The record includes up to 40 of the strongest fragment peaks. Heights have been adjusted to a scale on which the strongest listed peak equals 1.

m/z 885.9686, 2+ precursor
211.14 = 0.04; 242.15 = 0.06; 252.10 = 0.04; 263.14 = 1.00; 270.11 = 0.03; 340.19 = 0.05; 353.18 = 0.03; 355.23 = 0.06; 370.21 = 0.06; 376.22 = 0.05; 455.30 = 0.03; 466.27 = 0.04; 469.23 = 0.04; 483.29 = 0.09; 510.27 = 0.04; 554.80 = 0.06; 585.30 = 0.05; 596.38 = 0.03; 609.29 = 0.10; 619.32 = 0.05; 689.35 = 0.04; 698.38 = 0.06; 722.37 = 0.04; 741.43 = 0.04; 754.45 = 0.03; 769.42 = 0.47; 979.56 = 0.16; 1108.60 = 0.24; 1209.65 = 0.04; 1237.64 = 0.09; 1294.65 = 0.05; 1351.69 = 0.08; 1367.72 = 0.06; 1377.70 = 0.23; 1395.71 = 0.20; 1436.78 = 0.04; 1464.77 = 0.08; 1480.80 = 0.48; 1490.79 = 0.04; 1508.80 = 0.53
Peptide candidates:
  ADIERIAPLEEGTLPF	near certain
Modifications: none | Elemental formula: C80H127N19O26 | Explained intensity: 81% | Precursor neutral mass: 1769.923 Da | Residues whose order the peaks leave open: A1-R5, P8-L9, G12-T13, P15-F16
Assigned peaks: 263.14 [y2] | 1508.80 [b14] | 1480.80 [a14] | 769.42 [b7] | 1108.60 [b10] | 1377.70 [b13-H2O] | 1395.71 [b13] | 979.56 [b9] | 1237.64 [b11] | 1367.72 [a13] | 554.80 [b10 2+] | 698.38 [b6] | 376.22 [y3] | 340.19 [internal PLE] | 619.32 [b11 2+] | 585.30 [b5] | 469.23 [internal PLEE] | 741.43 [a7] | 1490.79 [b14-H2O] | 689.35 [b13-H2O 2+] | 211.14 [internal PL] | 1209.65 [a11]

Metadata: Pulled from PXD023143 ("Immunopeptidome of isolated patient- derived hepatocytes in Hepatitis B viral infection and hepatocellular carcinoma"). This one is from Homo sapiens. The sample: extract: HLA-I bound peptides (immunoprecipitation). The peptides were analyzed without enzymatic digestion. Fragment spectra were generated by HCD and measured on Orbitrap Fusion Lumos.